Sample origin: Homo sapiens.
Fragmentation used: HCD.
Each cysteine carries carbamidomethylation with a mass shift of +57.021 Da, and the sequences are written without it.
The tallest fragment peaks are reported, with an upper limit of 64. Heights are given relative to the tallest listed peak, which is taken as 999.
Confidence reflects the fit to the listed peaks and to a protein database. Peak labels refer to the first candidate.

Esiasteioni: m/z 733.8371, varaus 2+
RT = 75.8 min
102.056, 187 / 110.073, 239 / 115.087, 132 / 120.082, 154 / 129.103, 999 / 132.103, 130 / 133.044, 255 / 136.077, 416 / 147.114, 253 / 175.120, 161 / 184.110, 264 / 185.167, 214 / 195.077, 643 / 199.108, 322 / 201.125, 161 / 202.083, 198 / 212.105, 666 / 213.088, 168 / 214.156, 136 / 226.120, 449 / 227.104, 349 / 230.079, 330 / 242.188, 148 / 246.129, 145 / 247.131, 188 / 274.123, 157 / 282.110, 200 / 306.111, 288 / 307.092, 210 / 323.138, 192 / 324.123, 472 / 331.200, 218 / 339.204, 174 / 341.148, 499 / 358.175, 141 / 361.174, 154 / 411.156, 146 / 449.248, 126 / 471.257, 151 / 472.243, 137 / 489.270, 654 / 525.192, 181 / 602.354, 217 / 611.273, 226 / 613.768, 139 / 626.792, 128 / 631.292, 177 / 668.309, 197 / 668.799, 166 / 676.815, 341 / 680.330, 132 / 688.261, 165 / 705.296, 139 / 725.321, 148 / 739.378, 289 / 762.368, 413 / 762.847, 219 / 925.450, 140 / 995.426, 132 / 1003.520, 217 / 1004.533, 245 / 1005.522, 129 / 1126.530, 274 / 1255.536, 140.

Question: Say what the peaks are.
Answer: 132.10: y_1+, 247.13: y_2+, 361.17: y_3+, 489.27: y_4+, 602.35: y_5+, 925.45: y_7+, 1126.53: y_9+, 676.82: y_11++, 212.11: b_2+, 341.15: b_3+, 471.26: y_4-H2O+, 472.24: y_4-NH3+, 668.31: y_11-NH3++, 195.08: b_2-NH3+, 323.14: b_3-H2O+, 324.12: b_3-NH3+, 411.16: b_4-NH3+, 525.19: b_5-NH3+, 688.26: b_6-NH3+, 184.11: a_2+, 725.32: prec-NH3++, 199.11: internal PE-CO, 202.08: internal SN, 227.10: internal PE, 230.08: internal ND, 242.19: internal LK, 246.13: internal CL-CO, 274.12: internal CL, 358.18: internal KND, 102.06: imm E, 133.04: imm C(cam), 136.08: imm Y

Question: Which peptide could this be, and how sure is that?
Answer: NPESNYCLKNDL (prob. 99%)

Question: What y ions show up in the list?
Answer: y1, y2, y3, y4, y5, y7, y9 and y11.